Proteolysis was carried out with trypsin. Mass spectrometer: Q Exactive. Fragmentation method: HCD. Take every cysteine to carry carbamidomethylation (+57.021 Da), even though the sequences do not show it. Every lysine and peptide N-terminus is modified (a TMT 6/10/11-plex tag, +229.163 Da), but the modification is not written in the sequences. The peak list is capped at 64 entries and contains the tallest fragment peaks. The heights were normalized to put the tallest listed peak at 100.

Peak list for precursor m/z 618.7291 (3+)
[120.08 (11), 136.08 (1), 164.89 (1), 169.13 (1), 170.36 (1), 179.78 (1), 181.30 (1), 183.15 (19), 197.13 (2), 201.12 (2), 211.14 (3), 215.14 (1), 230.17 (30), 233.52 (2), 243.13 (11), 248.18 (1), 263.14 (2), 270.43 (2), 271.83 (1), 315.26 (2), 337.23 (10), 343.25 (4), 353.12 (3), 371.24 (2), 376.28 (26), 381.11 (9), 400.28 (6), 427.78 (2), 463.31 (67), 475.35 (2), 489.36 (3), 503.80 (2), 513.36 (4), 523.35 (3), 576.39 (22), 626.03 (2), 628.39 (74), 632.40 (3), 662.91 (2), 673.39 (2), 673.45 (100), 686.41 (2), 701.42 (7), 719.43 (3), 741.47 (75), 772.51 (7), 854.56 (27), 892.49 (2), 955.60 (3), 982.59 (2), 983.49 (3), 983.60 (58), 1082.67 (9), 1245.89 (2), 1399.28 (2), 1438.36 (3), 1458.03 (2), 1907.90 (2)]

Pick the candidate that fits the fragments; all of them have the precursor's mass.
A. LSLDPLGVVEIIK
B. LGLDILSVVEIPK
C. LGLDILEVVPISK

Answer C: LGLDILEVVPISK.

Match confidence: almost certain
Assignments: 169.13 internal VP-CO | 183.15 internal PI-CO | 197.13 internal VP | 201.12 internal IS | 211.14 internal PI | 215.14 internal LE-CO | 230.17 intact tag | 243.13 internal LE | 315.26 a1+ | 337.23 y4++ | 343.25 b1+ | 376.28 y1+ | 400.28 b2+ | 427.78 y6-NH3++ | 463.31 y2+ | 513.36 b3+ | 576.39 y3+ | 628.39 b4+ | 673.45 y4+ | 741.47 b5+ | 772.51 y5+ | 854.56 b6+ | 955.60 a7+ | 983.60 b7+ | 1082.67 b8+